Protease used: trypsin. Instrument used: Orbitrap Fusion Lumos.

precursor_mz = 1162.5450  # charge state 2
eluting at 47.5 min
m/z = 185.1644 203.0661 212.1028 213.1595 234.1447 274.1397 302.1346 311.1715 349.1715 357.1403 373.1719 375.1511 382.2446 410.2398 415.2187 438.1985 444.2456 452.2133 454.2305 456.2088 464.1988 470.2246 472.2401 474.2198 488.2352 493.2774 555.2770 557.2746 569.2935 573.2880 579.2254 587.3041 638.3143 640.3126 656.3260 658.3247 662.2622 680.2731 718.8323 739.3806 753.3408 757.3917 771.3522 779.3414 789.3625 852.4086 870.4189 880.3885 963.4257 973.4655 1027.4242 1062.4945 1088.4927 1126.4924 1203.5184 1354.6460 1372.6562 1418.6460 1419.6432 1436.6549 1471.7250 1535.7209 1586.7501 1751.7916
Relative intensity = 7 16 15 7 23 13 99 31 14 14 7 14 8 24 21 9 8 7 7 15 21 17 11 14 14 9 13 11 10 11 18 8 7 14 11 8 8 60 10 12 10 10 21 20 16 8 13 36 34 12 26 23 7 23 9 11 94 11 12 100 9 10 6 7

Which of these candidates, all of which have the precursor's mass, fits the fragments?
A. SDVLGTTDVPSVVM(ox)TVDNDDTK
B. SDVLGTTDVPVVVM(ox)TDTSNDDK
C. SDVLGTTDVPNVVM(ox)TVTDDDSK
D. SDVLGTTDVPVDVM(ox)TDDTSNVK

(C)
Number of matched b and y ions: 10 for A, 10 for B, 19 for C and 10 for D.

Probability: 0.99
Labelled peaks:
ion	m/z
int. VL-CO	185.1644
b2	203.0661
int. PN	212.1028
int. VL	213.1595
y2	234.1447
a3	274.1397
b3	302.1346
int. VPN	311.1715
y3	349.1715
int. GTTD	375.1511
int. VPNV	410.2398
b4	415.2187
a5	444.2456
b5-H2O	454.2305
y4	464.1988
b5	472.2401
b6-H2O	555.2770
int. PNVVM(ox)	557.2746
b6	573.2880
y5	579.2254
b7-H2O	656.3260
int. PNVVM(ox)T	658.3247
y6-H2O	662.2622
y6	680.2731
y13++	718.8323
b8-H2O	771.3522
y7	779.3414
b8	789.3625
b9-H2O	870.4189
y8	880.3885
y9-CH4SO	963.4257
y9	1027.4242
y10-CH4SO	1062.4945
y10	1126.4924
y13-CH4SO	1372.6562
y13-H2O	1418.6460
y13-H2O isotope	1419.6432
y13	1436.6549
y14-CH4SO	1471.7250
y14	1535.7209
y15-CH4SO	1586.7501
y16	1751.7916